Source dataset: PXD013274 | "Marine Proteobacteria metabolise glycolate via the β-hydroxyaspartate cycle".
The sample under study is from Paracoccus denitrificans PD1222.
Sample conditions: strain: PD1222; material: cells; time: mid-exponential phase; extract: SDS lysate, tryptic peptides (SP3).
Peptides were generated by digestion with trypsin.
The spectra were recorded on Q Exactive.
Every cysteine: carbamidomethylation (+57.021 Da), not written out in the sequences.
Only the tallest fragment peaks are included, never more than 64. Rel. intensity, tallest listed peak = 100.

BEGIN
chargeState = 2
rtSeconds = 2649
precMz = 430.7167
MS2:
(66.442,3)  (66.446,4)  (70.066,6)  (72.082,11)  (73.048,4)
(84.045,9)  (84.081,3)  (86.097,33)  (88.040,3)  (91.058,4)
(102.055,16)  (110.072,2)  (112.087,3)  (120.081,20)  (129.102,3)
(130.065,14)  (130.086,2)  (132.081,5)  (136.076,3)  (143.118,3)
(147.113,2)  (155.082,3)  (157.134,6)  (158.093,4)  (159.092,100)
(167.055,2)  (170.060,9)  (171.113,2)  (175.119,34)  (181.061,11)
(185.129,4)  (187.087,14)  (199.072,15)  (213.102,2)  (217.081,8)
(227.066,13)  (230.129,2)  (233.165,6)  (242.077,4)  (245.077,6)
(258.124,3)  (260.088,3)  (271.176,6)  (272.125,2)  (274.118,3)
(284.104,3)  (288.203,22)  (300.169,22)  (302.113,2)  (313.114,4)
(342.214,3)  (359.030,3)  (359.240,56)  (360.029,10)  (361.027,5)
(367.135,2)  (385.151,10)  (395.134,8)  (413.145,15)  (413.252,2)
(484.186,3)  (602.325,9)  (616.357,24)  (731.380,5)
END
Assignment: EDWAALR
Confidence in the match: confident
Close rivals: nothing close
Modified residues: none
Formula: C38H57N11O12
Precursor error: +0.0 ppm
Cleavages seen: 5 of 6
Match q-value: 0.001
Protein: Ribonucleoside-diphosphate reductase (Pden_4377, A1BA97)
Protein positions: 558-564
Organism: Paracoccus denitrificans
Observed mass: 859.419 Da
Residues whose order the peaks leave open: W3-A4
Fragment matches: {"159.092": "immonium W", "359.240": "y_3+", "175.119": "y_1+", "86.097": "immonium L/I", "616.357": "y_5+", "300.169": "y_5-NH3++", "288.203": "y_2+", "102.055": "a_1+", "413.145": "b_3-H2O+", "227.066": "b_2-H2O+", "84.045": "immonium E-H2O", "217.081": "a_2+", "245.077": "b_2+", "271.176": "y_2-NH3+", "157.134": "internal AL-CO", "731.380": "y_6+", "158.093": "y_1-NH3+", "185.129": "internal AL", "274.118": "internal DW-CO", "342.214": "y_3-NH3+", "484.186": "b_4-H2O+", "88.040": "immonium D", "112.087": "immonium R-NH3", "258.124": "internal WA", "230.129": "internal WA-CO", "302.113": "internal DW", "413.252": "y_4-NH3+"}